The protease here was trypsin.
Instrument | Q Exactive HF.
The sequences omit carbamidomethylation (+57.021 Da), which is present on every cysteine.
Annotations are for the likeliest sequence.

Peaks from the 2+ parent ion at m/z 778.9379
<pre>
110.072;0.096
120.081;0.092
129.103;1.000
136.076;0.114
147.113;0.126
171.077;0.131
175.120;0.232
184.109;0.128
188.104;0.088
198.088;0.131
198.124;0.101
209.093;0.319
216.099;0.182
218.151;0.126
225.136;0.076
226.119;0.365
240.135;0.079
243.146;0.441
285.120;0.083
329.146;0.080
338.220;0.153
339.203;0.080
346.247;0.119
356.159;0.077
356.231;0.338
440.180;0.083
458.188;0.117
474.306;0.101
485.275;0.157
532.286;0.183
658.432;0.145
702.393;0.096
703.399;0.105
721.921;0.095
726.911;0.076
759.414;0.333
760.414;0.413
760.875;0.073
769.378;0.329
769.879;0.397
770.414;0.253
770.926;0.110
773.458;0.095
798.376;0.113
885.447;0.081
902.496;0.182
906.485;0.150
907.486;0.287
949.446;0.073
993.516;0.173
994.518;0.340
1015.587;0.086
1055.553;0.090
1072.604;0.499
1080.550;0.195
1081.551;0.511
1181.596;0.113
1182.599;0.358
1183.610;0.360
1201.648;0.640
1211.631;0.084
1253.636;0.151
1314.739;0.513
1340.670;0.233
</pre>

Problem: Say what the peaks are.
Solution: 129.103: y1-H2O, 1201.648: y11, 1314.739: y12, 1072.604: y10, 243.146: b2, 226.119: b2-NH3, 356.231: b3, 902.496: y8, 485.275: b4, 338.220: b3-H2O, 658.432: y6, 218.151: y2, 147.113: y1, 346.247: y3, 474.306: y4, 721.921: y13++, 773.458: y7, 1015.587: y9, 1211.631: b11, 339.203: b3-NH3, 225.136: b2-H2O

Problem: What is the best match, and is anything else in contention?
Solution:
1) NKLEGLEDALQKAK (99%)

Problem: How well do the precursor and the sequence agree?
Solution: We calculate m/z 778.9358, so the error is +2.7 ppm.

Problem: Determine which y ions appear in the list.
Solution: y1, y2, y3, y4, y6, y7, y8, y9, y10, y11, y12 and y13.

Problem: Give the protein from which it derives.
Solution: Keratin, type II cytoskeletal 6A (KRT6A, P02538), residues 425 to 438 (shared; other genes: 2).

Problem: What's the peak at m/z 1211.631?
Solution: Identity of m/z 1211.631: b11 - the first 11 residues (NKLEGLEDALQ), charge 1+.